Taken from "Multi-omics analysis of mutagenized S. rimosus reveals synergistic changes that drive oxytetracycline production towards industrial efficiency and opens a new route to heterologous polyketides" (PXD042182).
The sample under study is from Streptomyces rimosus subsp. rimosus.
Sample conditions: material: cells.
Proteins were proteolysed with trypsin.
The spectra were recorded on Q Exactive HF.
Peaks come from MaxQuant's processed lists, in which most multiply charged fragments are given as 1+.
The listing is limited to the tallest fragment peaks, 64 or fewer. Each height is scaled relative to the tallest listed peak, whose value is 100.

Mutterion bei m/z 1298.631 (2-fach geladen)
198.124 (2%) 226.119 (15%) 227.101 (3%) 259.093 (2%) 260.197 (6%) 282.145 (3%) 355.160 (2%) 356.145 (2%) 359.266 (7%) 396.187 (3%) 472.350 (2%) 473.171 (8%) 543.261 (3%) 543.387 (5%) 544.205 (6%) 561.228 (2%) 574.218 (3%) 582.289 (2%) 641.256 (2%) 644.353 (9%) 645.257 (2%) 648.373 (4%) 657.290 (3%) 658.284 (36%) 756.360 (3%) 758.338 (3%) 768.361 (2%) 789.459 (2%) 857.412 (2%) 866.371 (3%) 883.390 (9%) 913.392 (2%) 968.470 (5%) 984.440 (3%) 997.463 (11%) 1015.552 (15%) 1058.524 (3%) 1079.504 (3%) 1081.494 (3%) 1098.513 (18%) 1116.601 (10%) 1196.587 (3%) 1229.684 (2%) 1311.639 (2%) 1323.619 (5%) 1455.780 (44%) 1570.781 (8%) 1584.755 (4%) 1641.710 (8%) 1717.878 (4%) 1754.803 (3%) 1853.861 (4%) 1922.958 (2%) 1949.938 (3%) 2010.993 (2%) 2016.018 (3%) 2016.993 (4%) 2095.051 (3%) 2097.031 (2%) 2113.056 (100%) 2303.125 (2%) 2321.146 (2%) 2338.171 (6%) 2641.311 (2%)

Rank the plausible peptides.
EEPQPPSNFDPEITPEMDAIVLK (prob. 99%)

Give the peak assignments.
260.197,y2
359.266,y3
472.350,y4
543.387,y5
789.459,y7
1015.552,y9
1116.601,y10
1229.684,y11
1455.780,y13
1717.878,y15
2016.018,y18
2113.056,y19
2338.171,y21
259.093,b2
356.145,b3
2095.051,y19-H2O
2321.146,y21-NH3
198.124,internal-PQ-CO
226.119,internal-PQ
227.101,internal-EP
282.145,internal-PPS
355.160,internal-EPQ
396.187,internal-PPSN
473.171,internal-PEMD
543.261,internal-PPSNF
544.205,internal-PEMDA
561.228,internal-PSNFD
657.290,internal-PEMDAI
658.284,internal-PPSNFD

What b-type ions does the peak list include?
b2 and b3.

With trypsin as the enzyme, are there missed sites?
None present.

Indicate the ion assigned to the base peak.
The identity of the m/z 2113.056 peak is y19: the last 19 residues (PPSNFDPEITPEMDAIVLK), charge 1+.

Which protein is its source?
non-specific serine/threonine protein kinase (pknB1, A0ABY3Z2C0), residues 231 to 253.